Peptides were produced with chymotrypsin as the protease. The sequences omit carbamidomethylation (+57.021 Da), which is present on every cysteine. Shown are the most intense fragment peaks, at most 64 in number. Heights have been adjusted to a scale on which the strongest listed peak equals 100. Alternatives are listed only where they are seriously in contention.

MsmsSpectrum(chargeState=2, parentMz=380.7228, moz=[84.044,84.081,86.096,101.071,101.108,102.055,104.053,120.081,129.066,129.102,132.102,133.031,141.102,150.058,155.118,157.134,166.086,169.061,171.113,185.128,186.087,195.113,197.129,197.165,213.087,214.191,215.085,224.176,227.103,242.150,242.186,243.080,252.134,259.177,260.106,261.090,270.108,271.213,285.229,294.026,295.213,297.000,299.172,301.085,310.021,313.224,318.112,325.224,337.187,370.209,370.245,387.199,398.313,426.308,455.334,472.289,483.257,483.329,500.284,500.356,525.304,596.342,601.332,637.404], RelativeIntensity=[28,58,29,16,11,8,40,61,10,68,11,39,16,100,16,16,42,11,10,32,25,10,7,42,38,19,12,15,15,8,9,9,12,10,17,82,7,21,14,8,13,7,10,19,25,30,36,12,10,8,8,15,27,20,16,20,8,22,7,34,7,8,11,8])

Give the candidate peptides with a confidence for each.
KIALGQM
Chance of being right: 0.98
Not ruled out: none found

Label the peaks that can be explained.
Q-NH3 immonium (84.044), K-NH3 immonium (84.081), L/I immonium (86.096), Q immonium (101.071), a1 (101.108), M immonium (104.053), y1 (150.058), a2 (214.191), b2-H2O (224.176), internal ALG (242.150), b2 (242.186), y2-H2O (260.106), y2-NH3 (261.090), a3 (285.229), b3-H2O (295.213), internal LGQ (299.172), b3 (313.224), y3-NH3 (318.112), internal ALGQ (370.209), a4 (398.313), b4 (426.308), a5 (455.334), b5 (483.329)